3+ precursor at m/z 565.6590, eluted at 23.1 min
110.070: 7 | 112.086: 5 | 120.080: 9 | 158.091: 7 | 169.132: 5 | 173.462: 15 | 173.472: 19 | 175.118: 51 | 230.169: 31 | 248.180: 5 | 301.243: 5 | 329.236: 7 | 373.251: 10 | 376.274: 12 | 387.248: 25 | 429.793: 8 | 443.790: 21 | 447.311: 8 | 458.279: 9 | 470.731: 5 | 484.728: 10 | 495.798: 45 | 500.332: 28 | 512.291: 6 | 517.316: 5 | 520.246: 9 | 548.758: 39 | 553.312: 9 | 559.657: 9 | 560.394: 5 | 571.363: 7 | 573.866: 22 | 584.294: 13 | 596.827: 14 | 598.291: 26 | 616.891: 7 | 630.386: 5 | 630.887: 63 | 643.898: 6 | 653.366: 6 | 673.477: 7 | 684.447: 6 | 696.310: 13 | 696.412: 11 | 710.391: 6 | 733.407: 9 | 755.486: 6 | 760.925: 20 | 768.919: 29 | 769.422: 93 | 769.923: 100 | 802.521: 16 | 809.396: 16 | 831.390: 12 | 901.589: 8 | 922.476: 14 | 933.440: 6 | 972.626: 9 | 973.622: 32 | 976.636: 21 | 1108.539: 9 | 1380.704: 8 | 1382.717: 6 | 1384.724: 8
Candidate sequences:
#1 [TMT6plex]-K[TMT6plex]GELLFNMER, 0.99
Mods: a TMT 6/10/11-plex tag on the N-terminus and a TMT 6/10/11-plex tag on K1 | Chemical formula: C70[13C]8H129N17[15N]2O20S | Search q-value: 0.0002 | Protein: Nudix hydrolase domain-containing protein (CTHT_0033940, G0S626) | Position in protein: 125-134 | Taxon: Chaetomium thermophilum | Precursor neutral mass: 1693.955 Da | Order taken from the database: G2-E3
Fragment matches: {"immonium R-NH3": 112.086, "immonium F": 120.080, "y1-NH3": 158.091, "y1": 175.118, "cleaved tag": 230.169, "b3²⁺": 387.248, "b4²⁺": 443.790, "b5²⁺": 500.332, "parent-H2O³⁺": 559.657, "b6²⁺": 573.866, "b7²⁺": 630.887, "y5": 696.310, "b8²⁺": 696.412, "b3-H2O": 755.486, "b9²⁺": 760.925, "y6": 809.396, "y7": 922.476, "y9": 1108.539}

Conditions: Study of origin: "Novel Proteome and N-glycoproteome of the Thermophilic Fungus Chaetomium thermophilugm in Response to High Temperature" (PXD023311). The sample under study is from Thermochaetoides thermophila. Sample conditions: strain: CGMCC 3.17990; material: mycelium; medium: CCM medium; time: 3 days growth; temperature: 30, 50 and 55 °C mixed in one TMT set; fraction: 14. Protein cleavage by trypsin. Acquisition details: instrument Q Exactive Plus, fragmentation HCD.